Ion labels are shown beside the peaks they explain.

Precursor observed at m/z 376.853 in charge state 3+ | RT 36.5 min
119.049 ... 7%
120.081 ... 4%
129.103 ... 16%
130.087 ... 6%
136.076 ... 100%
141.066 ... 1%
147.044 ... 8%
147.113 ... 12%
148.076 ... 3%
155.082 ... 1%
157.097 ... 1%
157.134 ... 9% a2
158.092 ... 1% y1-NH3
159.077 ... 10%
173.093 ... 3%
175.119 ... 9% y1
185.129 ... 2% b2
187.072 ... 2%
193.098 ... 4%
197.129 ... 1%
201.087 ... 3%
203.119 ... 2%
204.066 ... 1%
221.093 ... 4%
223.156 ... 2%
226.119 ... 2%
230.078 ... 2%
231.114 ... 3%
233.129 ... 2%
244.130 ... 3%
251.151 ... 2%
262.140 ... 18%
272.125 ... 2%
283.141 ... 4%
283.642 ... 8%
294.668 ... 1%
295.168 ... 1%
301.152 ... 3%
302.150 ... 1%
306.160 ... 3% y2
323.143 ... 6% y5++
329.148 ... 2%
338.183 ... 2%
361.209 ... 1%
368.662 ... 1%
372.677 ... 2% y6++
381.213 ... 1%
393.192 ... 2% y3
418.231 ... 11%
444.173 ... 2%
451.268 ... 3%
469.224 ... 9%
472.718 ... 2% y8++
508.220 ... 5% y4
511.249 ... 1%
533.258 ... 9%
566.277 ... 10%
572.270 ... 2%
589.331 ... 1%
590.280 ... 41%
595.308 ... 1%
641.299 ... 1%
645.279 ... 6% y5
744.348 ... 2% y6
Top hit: ALAEVHDSMR (prob. 90%)
Modified residues: none
Share of listed intensity explained: 12%
Backbone bonds with an ion: 7 of 9
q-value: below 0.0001
From protein: Vitellogenin domain-containing protein (A0A8R2R577)
Residues: 559-568
Taxon: Bombyx mori
Residues whose order the peaks leave open: A1-L2, A3-E4

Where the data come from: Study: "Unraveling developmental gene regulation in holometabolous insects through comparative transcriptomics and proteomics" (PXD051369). Taxonomy: Bombyx mori. Sample details: material: whole animal; time: pupa, day 3 post-pupation; stage: pupa. Digestion of the proteins employed trypsin. Acquisition details: instrument Orbitrap Exploris 480, fragmentation HCD.